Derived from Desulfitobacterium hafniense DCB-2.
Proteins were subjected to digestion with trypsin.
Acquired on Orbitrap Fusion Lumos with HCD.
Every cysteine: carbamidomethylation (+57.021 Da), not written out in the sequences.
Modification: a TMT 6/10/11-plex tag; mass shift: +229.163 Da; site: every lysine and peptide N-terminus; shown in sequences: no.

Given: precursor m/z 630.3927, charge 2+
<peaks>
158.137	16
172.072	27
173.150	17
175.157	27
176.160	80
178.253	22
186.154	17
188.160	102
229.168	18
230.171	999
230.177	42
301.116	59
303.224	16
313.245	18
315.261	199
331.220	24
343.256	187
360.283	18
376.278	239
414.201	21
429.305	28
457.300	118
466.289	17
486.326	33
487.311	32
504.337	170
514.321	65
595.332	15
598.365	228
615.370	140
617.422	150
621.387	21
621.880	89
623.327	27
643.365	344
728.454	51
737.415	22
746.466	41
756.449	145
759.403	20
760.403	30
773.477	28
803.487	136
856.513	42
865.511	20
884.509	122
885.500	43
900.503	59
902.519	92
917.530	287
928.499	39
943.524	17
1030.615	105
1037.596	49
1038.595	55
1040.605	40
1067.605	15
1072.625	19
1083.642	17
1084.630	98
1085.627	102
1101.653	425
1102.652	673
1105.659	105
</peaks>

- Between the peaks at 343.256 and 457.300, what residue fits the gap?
  The gap is 114.044, which matches asparagine (N), residue mass 114.043.

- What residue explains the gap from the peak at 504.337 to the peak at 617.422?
  The gap comes to 113.085. The residue that fits is leucine or isoleucine (L/I), residue mass 113.084.

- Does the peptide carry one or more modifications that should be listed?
  No, none.

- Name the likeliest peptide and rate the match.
  INGELQK
Certainty: confident, 99%

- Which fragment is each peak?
  intact tag	230.171
b4	643.365
y6	917.530
y1	376.278
a1	315.261
b1	343.256
y2	504.337
y3	617.422
b5	756.449
a4	615.370
y5	803.487
b6	884.509
b2	457.300
parent-NH3^2	621.880
b3	514.321
y6-NH3	900.503
int NGE	301.116
y4-H2O	728.454
a6	856.513
y4	746.466
a3	486.326
y2-NH3	487.311
a2	429.305
int NGEL	414.201
parent-H2O^2	621.387

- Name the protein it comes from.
  Phosphoribosylaminoimidazole-succinocarboxamide synthase (purC, B8FP01), residues 158 to 164.

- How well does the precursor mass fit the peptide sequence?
  Referenced to the computed m/z of 630.3898, the error is +4.6 ppm.

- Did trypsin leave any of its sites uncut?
  Missed sites: 0.

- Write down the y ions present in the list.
  y1, y2, y3, y4, y5 and y6.